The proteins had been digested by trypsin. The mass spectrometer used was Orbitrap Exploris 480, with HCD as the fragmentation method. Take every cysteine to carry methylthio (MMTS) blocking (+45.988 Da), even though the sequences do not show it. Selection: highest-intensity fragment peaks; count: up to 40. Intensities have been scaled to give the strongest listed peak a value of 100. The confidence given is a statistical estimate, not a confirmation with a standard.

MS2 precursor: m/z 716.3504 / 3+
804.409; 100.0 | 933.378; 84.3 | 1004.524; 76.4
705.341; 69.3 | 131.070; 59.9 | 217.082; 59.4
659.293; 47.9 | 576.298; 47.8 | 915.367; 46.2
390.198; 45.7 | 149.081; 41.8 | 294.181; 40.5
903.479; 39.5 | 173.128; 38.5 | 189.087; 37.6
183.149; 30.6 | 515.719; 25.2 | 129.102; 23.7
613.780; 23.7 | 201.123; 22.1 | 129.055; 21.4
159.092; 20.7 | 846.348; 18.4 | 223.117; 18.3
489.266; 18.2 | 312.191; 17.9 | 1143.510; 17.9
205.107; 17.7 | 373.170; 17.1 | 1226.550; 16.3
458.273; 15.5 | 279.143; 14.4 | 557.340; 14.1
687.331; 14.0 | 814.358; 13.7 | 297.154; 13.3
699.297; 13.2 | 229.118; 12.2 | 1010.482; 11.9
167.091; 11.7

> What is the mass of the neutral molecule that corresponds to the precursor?
It is 2146.029 Da, since (m/z − 1.00728) × 3 gives that value.

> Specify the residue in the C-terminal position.
It is lysine (K).

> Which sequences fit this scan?
SEAGKEDESPITVVESVNEK - 99%

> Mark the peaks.
129.102 [y1-18] | 173.128 [internal TV-28] | 189.087 [a2] | 201.123 [internal TV] | 217.082 [b2] | 229.118 [internal VE] | 294.181 [internal PIT-18] | 312.191 [internal PIT] | 373.170 [y3-17] | 390.198 [y3] | 489.266 [y4] | 515.719 [b10^2] | 576.298 [y5] | 613.780 [b12-18^2] | 687.331 [y6-18] | 699.297 [b7-18] | 705.341 [y6] | 804.409 [y7] | 846.348 [b8] | 903.479 [y8] | 915.367 [b9-18] | 933.378 [b9] | 1004.524 [y9] | 1143.510 [b11] | 1226.550 [b12-18]

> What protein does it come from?
ABC transporter domain-containing protein (AXG93_3483s1090, A0A176WB97), residues 659 to 678 (not unique: other genes encoding it, 1).